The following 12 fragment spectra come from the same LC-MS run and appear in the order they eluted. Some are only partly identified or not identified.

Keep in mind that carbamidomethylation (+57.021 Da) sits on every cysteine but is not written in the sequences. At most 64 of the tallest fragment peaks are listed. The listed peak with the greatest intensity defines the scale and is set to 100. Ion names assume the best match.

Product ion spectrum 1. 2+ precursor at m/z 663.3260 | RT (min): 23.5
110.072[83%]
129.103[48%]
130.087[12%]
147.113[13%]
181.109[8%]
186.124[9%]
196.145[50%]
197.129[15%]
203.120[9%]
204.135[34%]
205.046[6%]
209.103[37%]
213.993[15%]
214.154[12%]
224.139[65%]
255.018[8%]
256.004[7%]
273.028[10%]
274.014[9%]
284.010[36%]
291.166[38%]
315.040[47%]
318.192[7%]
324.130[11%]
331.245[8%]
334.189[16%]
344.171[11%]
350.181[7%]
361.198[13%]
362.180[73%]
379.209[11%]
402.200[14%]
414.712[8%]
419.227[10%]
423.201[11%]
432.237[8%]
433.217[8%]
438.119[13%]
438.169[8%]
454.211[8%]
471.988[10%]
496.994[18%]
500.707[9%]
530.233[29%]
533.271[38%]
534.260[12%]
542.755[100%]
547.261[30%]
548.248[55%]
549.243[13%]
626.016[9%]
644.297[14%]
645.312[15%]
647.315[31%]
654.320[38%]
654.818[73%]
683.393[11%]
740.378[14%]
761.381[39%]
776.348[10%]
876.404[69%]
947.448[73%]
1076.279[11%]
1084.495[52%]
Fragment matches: 147.11 is y1 | 204.14 is y2 | 291.17 is y3 | 419.23 is y4 | 533.27 is y5 | 761.38 is y7 | 876.40 is y8 | 947.45 is y9 | 1084.50 is y10 | 542.76 is y10++ | 379.21 is b3 | 454.21 is b8++ | 129.10 is y1-H2O | 130.09 is y1-NH3 | 186.12 is y2-H2O | 402.20 is y4-NH3 | 644.30 is y6-H2O | 224.14 is b2-H2O | 361.20 is b3-H2O | 362.18 is b3-NH3 | 432.24 is b4-H2O | 433.22 is b4-NH3 | 547.26 is b5-H2O | 548.25 is b5-NH3 | 647.32 is b6-NH3 | 776.35 is b7-NH3 | 214.15 is a2 | 654.32 is precursor-H2O++ | 654.82 is precursor-NH3++ | 181.11 is int HA-CO | 209.10 is int HA | 324.13 is int HAD | 423.20 is int HADV | 110.07 is imm. H
Assignment: QLHADVENQSGK - 99%

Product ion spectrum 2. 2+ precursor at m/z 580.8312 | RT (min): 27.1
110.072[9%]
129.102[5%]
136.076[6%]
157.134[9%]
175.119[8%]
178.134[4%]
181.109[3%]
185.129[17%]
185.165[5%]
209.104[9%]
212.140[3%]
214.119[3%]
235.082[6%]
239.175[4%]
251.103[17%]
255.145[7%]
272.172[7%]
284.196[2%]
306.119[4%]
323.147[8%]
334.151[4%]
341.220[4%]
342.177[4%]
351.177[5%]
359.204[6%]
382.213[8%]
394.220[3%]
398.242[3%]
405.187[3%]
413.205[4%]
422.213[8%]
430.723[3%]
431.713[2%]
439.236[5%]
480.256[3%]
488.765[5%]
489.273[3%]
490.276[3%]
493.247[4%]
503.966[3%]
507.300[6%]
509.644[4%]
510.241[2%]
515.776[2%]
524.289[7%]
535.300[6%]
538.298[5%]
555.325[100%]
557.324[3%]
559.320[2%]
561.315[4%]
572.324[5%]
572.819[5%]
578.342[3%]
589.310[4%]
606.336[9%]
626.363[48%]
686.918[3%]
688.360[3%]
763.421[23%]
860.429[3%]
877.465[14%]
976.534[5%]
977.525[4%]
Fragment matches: 175.12 is y1 | 272.17 is y2 | 359.20 is y3 | 555.33 is y5 | 626.36 is y6 | 763.42 is y7 | 382.21 is y7++ | 877.47 is y8 | 439.24 is y8++ | 976.53 is y9 | 488.77 is y9++ | 524.29 is y10++ | 185.13 is b2 | 284.20 is b3 | 398.24 is b4 | 535.30 is b5 | 606.34 is b6 | 255.15 is y2-NH3 | 342.18 is y3-NH3 | 538.30 is y5-NH3 | 430.72 is y8-NH3++ | 480.26 is y9-NH3++ | 515.78 is y10-NH3++ | 589.31 is b6-NH3 | 157.13 is a2 | 578.34 is a6 | 572.32 is precursor-NH3++ | 181.11 is int HA-CO | 209.10 is int HA | 214.12 is int VN | 323.15 is int NHA | 351.18 is int VNH | 422.21 is int AVNH | 110.07 is imm. H
Assignment: IAVNHAPVSPR - 99%

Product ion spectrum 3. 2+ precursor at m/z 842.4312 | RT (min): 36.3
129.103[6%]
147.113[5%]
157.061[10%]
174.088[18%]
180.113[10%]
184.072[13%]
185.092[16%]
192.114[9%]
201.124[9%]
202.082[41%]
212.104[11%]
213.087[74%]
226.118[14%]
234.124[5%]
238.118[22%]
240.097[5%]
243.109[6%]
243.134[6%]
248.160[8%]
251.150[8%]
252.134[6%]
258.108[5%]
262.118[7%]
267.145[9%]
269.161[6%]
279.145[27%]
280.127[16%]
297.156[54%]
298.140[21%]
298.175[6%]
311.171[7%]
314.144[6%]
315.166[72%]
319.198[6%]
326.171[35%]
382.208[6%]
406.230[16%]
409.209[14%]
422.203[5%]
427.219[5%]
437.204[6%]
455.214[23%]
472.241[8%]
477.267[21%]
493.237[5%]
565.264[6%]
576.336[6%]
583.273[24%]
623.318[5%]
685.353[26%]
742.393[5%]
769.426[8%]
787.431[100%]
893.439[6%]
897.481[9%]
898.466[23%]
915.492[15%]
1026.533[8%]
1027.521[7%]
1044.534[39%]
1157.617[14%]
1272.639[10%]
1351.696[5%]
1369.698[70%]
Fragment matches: 147.11 is y1 | 248.16 is y2 | 319.20 is y3 | 406.23 is y4 | 477.27 is y5 | 576.34 is y6 | 787.43 is y8 | 915.49 is y9 | 1044.53 is y10 | 1157.62 is y11 | 1272.64 is y12 | 1369.70 is y13 | 685.35 is y13++ | 202.08 is b2 | 315.17 is b3 | 129.10 is y1-H2O | 769.43 is y8-H2O | 897.48 is y9-H2O | 898.47 is y9-NH3 | 1351.70 is y13-H2O | 184.07 is b2-H2O | 297.16 is b3-H2O | 298.14 is b3-NH3 | 174.09 is a2 | 185.09 is int PD-CO | 201.12 is int SI | 212.10 is int PN | 213.09 is int PD | 226.12 is int QP | 240.10 is int EQ-H2O | 243.13 is int IE | 258.11 is int EQ | 298.18 is int SIP | 311.17 is int PNV | 326.17 is int IPD | 382.21 is int PNVA | 455.21 is int PDIE | 583.27 is int PDIEQ
Assignment: NSIPDIEQPNVASATK - 99%

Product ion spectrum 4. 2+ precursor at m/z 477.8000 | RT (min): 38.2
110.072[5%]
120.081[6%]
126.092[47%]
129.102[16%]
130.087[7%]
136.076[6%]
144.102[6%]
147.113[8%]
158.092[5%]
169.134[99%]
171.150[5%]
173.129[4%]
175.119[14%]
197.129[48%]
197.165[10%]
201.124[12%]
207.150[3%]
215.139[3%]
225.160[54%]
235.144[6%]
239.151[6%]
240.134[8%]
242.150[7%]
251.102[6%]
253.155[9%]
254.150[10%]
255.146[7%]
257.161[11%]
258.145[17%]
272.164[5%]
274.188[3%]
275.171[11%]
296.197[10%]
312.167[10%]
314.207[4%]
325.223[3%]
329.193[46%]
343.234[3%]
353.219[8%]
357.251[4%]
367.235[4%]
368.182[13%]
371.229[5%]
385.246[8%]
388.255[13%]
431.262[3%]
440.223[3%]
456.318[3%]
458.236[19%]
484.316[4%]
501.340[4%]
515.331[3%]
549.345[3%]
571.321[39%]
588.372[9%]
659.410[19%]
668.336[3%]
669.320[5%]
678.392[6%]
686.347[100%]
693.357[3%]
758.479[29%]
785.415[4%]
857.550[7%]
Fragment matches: 147.11 is y1 | 275.17 is y2 | 388.26 is y3 | 501.34 is y4 | 588.37 is y5 | 659.41 is y6 | 758.48 is y7 | 857.55 is y8 | 197.13 is b2 | 296.20 is b3 | 367.24 is b4 | 129.10 is y1-H2O | 130.09 is y1-NH3 | 257.16 is y2-H2O | 258.15 is y2-NH3 | 371.23 is y3-NH3 | 484.32 is y4-NH3 | 549.35 is b6-H2O | 169.13 is a2 | 314.21 is int SLL | 385.25 is int ASLL
Assignment: PVVASLLQK - 90%

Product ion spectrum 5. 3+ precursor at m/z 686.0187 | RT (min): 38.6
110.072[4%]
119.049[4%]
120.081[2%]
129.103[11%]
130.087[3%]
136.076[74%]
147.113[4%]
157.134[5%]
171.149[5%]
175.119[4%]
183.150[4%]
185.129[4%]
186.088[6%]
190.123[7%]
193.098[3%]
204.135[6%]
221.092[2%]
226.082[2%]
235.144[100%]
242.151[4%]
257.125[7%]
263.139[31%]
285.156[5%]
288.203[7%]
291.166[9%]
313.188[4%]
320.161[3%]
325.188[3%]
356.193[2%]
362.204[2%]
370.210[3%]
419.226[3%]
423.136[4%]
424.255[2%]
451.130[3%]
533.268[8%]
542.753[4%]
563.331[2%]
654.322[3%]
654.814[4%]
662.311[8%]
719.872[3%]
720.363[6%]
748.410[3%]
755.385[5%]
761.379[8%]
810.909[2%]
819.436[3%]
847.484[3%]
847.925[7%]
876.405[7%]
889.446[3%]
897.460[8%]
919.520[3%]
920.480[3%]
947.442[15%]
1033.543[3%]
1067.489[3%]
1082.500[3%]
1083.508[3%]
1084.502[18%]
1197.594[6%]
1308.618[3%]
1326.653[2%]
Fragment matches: 147.11 is y1 | 204.14 is y2 | 291.17 is y3 | 533.27 is y5 | 662.31 is y6 | 761.38 is y7 | 876.41 is y8 | 947.44 is y9 | 1084.50 is y10 | 542.75 is y10++ | 1197.59 is y11 | 719.87 is y13++ | 755.39 is y14++ | 847.93 is y16++ | 897.46 is y17++ | 263.14 is b2 | 362.20 is b3 | 419.23 is b4 | 129.10 is y1-H2O | 130.09 is y1-NH3 | 1308.62 is y12-NH3 | 654.32 is y12-H2O++ | 654.81 is y12-NH3++ | 810.91 is b15-NH3++ | 235.14 is a2 | 157.13 is int AL-CO | 185.13 is int AL | 186.09 is int GQ | 242.15 is int LQ | 257.13 is int GQA | 285.16 is int VGQ | 313.19 is int QAL | 356.19 is int VGQA | 370.21 is int GQAL | 110.07 is imm. H | 136.08 is imm. Y
Assignment: YVVGQALQLHADVENQSGK - 99%

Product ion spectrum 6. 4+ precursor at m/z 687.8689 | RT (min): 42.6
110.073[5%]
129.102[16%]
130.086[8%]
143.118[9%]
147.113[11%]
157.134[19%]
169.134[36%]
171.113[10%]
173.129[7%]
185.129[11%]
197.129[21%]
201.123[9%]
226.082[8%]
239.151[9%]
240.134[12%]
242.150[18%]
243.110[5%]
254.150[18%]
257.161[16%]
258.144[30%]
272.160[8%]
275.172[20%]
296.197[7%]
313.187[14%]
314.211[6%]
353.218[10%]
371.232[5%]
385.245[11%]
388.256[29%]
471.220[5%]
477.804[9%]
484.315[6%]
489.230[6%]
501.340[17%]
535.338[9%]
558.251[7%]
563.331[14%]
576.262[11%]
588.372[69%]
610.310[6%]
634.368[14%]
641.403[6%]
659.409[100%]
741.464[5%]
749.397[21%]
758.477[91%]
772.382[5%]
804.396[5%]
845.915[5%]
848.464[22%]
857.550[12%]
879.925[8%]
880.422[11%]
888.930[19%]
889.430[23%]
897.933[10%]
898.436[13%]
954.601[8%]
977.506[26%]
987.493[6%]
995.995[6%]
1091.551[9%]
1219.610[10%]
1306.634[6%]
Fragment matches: 147.11 is y1 | 275.17 is y2 | 388.26 is y3 | 501.34 is y4 | 588.37 is y5 | 659.41 is y6 | 758.48 is y7 | 857.55 is y8 | 954.60 is y9 | 477.80 is y9++ | 185.13 is b2 | 313.19 is b3 | 563.33 is b5 | 634.37 is b6 | 749.40 is b7 | 848.46 is b8 | 977.51 is b9 | 1091.55 is b10 | 1219.61 is b11 | 610.31 is b11++ | 1306.63 is b12 | 897.93 is b17++ | 996.00 is b19++ | 129.10 is y1-H2O | 130.09 is y1-NH3 | 257.16 is y2-H2O | 258.14 is y2-NH3 | 371.23 is y3-NH3 | 484.32 is y4-NH3 | 641.40 is y6-H2O | 888.93 is b17-H2O++ | 889.43 is b17-NH3++ | 157.13 is a2 | 535.34 is a5 | 143.12 is int VA-CO | 169.13 is int PV-CO | 171.11 is int VA | 173.13 is int SL-CO | 197.13 is int PV | 201.12 is int SL | 242.15 is int LQ | 243.11 is int NQ | 254.15 is int ASL-H2O | 272.16 is int ASL | 296.20 is int PVV | 385.25 is int ASLL | 471.22 is int VENQ | 110.07 is imm. H | 898.44 is b17++ isotope
Assignment: ALQLHADVENQSGKDTSPVVASLLQK - 99%

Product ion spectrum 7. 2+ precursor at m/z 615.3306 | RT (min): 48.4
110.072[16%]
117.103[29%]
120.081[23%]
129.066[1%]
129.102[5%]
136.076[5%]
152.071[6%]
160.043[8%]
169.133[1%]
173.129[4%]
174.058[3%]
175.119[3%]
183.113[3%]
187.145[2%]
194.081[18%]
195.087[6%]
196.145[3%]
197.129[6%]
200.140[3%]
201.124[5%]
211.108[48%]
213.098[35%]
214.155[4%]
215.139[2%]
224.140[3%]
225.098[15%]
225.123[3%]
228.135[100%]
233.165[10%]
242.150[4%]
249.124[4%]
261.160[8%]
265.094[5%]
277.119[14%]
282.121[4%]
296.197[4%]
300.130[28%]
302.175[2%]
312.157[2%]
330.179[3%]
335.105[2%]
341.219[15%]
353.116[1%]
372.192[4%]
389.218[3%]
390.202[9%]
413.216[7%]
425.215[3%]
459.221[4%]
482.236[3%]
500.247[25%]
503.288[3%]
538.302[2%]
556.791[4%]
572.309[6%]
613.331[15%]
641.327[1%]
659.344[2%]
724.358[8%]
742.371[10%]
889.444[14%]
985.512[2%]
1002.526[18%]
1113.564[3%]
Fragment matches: 213.10 is y2 | 300.13 is y3 | 413.22 is y4 | 500.25 is y5 | 613.33 is y6 | 742.37 is y7 | 889.44 is y8 | 1002.53 is y9 | 228.14 is b2 | 341.22 is b3 | 195.09 is y2-H2O | 282.12 is y3-H2O | 482.24 is y5-H2O | 724.36 is y7-H2O | 1113.56 is y10-NH3 | 556.79 is y10-H2O++ | 211.11 is b2-NH3 | 200.14 is a2 | 173.13 is int IS-CO | 183.11 is int IS-H2O | 201.12 is int IS | 214.16 is int QL-CO | 225.10 is int SH | 233.17 is int LF-CO | 242.15 is int QL | 249.12 is int FE-CO | 261.16 is int LF | 277.12 is int FE | 372.19 is int LFE-H2O | 389.22 is int QLF | 390.20 is int LFE | 425.22 is int SLSH | 503.29 is int LFEI | 110.07 is imm. H | 120.08 is imm. F
Assignment: VQLFEISLSHG - 99%

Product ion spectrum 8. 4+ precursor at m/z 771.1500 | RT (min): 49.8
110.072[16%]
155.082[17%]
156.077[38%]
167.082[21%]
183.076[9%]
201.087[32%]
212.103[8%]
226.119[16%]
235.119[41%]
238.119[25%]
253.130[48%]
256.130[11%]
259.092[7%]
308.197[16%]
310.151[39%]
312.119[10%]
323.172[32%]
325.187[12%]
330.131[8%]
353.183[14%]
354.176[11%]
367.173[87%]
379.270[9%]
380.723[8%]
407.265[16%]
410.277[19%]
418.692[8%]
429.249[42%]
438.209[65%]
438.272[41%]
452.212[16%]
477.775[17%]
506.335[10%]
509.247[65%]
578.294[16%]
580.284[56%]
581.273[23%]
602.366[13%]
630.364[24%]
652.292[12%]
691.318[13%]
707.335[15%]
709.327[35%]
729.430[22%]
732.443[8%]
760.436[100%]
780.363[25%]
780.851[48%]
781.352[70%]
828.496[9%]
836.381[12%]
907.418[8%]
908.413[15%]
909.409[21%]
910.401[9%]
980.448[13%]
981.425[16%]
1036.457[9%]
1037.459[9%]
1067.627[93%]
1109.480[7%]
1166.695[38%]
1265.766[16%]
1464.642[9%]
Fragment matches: 156.08 is y1 | 253.13 is y2 | 310.15 is y3 | 367.17 is y4 | 438.21 is y5 | 509.25 is y6 | 580.28 is y7 | 709.33 is y8 | 780.36 is y9 | 909.41 is y10 | 980.45 is y11 | 1109.48 is y12 | 780.85 is y16++ | 908.41 is y19++ | 155.08 is b2 | 325.19 is b4 | 438.27 is b5 | 760.44 is b9 | 1067.63 is b12 | 1166.70 is b13 | 1265.77 is b14 | 235.12 is y2-H2O | 691.32 is y8-H2O | 410.28 is a5 | 732.44 is a9 | 183.08 is int EA-H2O | 201.09 is int EA | 212.10 is int GGP | 226.12 is int PQ | 238.12 is int PSA-H2O | 256.13 is int PSA | 259.09 is int EE | 308.20 is int LPP | 312.12 is int EEA-H2O | 323.17 is int PPQ | 330.13 is int EEA | 353.18 is int PSAP | 407.27 is int PPLV | 452.21 is int PPQE | 506.34 is int PPLVV | 578.29 is int PSAPPQ | 652.29 is int PPQEEA | 110.07 is imm. H | 781.35 is y16++ isotope
Assignment: PGLGLPPGAPPLVVPSAPPQEEAEAEAAAGGPH picked at isotope +1 - 90%

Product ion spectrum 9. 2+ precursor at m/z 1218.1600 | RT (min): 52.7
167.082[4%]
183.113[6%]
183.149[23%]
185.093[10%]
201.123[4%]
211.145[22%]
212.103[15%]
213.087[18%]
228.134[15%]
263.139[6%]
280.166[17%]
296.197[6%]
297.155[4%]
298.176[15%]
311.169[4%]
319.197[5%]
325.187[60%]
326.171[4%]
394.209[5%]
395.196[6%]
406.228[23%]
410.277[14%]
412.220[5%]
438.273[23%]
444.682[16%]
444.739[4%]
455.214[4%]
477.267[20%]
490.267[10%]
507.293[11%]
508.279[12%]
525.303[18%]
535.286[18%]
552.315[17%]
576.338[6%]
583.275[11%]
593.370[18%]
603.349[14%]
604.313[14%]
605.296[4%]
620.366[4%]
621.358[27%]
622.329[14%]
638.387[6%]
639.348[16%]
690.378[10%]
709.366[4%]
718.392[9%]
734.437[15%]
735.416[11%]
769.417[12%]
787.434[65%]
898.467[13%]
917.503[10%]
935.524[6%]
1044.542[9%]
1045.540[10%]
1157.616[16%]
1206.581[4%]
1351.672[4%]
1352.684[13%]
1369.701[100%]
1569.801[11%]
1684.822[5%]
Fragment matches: 319.20 is y3 | 406.23 is y4 | 477.27 is y5 | 576.34 is y6 | 690.38 is y7 | 787.43 is y8 | 1044.54 is y10 | 1157.62 is y11 | 1369.70 is y13 | 1569.80 is y15 | 1684.82 is y16 | 638.39 is b6 | 769.42 is y8-H2O | 898.47 is y9-NH3 | 1351.67 is y13-H2O | 1352.68 is y13-NH3 | 296.20 is b3-H2O | 620.37 is b6-H2O | 621.36 is b6-NH3 | 734.44 is b7-NH3 | 935.52 is b9-H2O | 167.08 is int SP-H2O | 183.11 is int LS-H2O | 183.15 is int PL-CO | 185.09 is int SP | 201.12 is int LS | 211.15 is int PL | 212.10 is int PN | 213.09 is int PD | 228.13 is int LN | 280.17 is int LSP-H2O | 298.18 is int LSP | 311.17 is int PNV | 325.19 is int PLN | 326.17 is int IPD | 412.22 is int SPLN | 438.27 is int PLNL | 455.21 is int PDIE | 583.28 is int PDIEQ | 1045.54 is y10 isotope
Assignment: ILSPLNLN[Deamidated]SIPDIEQPNVASATK - 75% / ILSPLNLNSIPDIEQPNVASATK picked at isotope +1 - 10% / ILSPNLLN[Deamidated]SIPDIEQPNVASATK - 10%

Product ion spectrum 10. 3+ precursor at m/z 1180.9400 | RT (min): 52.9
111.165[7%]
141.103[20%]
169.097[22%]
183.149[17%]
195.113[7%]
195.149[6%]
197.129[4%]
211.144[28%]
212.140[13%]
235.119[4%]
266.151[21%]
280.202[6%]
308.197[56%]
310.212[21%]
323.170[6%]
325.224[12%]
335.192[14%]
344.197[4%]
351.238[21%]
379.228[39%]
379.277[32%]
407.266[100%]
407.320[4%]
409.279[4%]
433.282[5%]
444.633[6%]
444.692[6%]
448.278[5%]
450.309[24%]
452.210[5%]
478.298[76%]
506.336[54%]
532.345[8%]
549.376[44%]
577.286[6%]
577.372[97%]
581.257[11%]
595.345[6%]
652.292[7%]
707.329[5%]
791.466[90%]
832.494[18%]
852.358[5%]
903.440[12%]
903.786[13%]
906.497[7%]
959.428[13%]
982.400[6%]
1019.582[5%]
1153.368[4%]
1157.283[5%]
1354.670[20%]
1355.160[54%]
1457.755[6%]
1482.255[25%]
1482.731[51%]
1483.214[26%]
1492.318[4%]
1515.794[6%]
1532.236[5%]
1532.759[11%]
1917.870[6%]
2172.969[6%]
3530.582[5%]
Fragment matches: 335.19 is y3 | 448.28 is y4 | 595.35 is y5 | 791.47 is y7 | 906.50 is y8 | 1019.58 is y9 | 1457.76 is y13 | 1355.16 is y26++ | 1482.73 is y29++ | 1532.24 is y30++ | 169.10 is b2 | 266.15 is b3 | 379.23 is b4 | 478.30 is b5 | 577.37 is b6 | 832.49 is b9 | 141.10 is a2 | 351.24 is a4 | 450.31 is a5 | 549.38 is a6 | 183.15 is int PL-CO | 195.11 is int PP | 197.13 is int VP | 211.14 is int PL | 235.12 is int PH | 308.20 is int PPL | 310.21 is int PLV | 344.20 is int PVF | 407.27 is int PPLV | 409.28 is int PLVV | 506.34 is int PPLVV
Assignment: APPLVVPSAPPQ[Deamidated]EEAEAEAAAGGPHFLDPVFLSTK - 70% / APPLVVPSAPPQEEAEAEAAAGGPHFLDPVFLSTK picked at isotope +1 - 20%

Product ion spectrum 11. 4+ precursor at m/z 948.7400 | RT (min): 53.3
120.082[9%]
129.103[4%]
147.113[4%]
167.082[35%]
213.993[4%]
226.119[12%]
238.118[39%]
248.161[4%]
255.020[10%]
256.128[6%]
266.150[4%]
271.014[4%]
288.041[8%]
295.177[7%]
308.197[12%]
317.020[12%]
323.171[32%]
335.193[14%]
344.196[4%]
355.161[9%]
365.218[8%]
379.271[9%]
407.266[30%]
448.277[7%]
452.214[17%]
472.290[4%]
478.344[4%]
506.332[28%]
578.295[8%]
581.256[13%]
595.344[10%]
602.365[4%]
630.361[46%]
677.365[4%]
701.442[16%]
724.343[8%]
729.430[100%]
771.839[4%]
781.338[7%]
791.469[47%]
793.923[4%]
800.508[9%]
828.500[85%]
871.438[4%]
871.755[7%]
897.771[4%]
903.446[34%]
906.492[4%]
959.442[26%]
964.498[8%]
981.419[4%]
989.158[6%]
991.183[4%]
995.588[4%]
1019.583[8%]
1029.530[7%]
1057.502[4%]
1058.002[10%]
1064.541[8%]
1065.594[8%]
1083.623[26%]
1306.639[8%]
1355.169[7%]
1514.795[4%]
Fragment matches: 147.11 is y1 | 248.16 is y2 | 335.19 is y3 | 448.28 is y4 | 595.34 is y5 | 791.47 is y7 | 906.49 is y8 | 1019.58 is y9 | 1514.80 is y14 | 964.50 is y19++ | 1064.54 is y21++ | 903.45 is y26+++ | 323.17 is b4 | 630.36 is b7 | 729.43 is b8 | 828.50 is b9 | 1083.62 is b12 | 129.10 is y1-H2O | 295.18 is a4 | 602.37 is a7 | 800.51 is a9 | 226.12 is int PQ | 238.12 is int PSA-H2O | 256.13 is int PSA | 266.15 is int APP | 308.20 is int PPL | 344.20 is int PVF | 355.16 is int PQE | 407.27 is int PPLV | 452.21 is int PPQE | 506.33 is int PPLVV | 578.30 is int PSAPPQ | 581.26 is int PPQEE | 120.08 is imm. F
Assignment: PPGAPPLVVPSAPPQEEAEAEAAAGGPHFLDPVFLSTK picked at isotope +1 - 90%

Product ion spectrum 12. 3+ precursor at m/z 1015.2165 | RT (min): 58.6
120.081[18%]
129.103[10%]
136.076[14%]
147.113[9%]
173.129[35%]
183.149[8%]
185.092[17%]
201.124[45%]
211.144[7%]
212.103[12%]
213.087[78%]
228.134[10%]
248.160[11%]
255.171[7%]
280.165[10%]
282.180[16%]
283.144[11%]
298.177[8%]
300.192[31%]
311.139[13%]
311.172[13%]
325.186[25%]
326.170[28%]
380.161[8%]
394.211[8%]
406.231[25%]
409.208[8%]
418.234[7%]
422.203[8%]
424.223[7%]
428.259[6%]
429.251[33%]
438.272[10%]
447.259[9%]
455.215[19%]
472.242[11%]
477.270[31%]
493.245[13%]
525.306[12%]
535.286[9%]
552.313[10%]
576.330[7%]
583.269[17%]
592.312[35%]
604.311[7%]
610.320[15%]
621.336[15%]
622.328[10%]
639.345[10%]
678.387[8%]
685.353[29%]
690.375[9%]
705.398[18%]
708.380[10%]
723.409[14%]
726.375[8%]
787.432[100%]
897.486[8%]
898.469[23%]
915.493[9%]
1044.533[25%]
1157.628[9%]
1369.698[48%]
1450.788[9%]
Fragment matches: 147.11 is y1 | 248.16 is y2 | 406.23 is y4 | 477.27 is y5 | 576.33 is y6 | 690.38 is y7 | 787.43 is y8 | 915.49 is y9 | 1044.53 is y10 | 1157.63 is y11 | 1369.70 is y13 | 685.35 is y13++ | 201.12 is b2 | 300.19 is b3 | 447.26 is b4 | 610.32 is b5 | 723.41 is b6 | 129.10 is y1-H2O | 897.49 is y9-H2O | 898.47 is y9-NH3 | 282.18 is b3-H2O | 429.25 is b4-H2O | 592.31 is b5-H2O | 705.40 is b6-H2O | 173.13 is a2 | 183.15 is int PL-CO | 185.09 is int SP | 211.14 is int PL | 212.10 is int PN | 213.09 is int PD | 228.13 is int LN | 280.17 is int LSP-H2O | 283.14 is int FY-CO | 298.18 is int LSP | 311.14 is int FY | 311.17 is int PNV | 325.19 is int PLN | 326.17 is int IPD | 424.22 is int FYI | 438.27 is int PLNL | 455.22 is int PDIE | 552.31 is int PLNLN | 583.27 is int PDIEQ | 639.35 is int PLNLNS | 120.08 is imm. F | 136.08 is imm. Y
Assignment: SLVFYILSPLNLNSIPDIEQPNVASATK - 99%

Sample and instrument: The material is from Homo sapiens. Fragmented by HCD.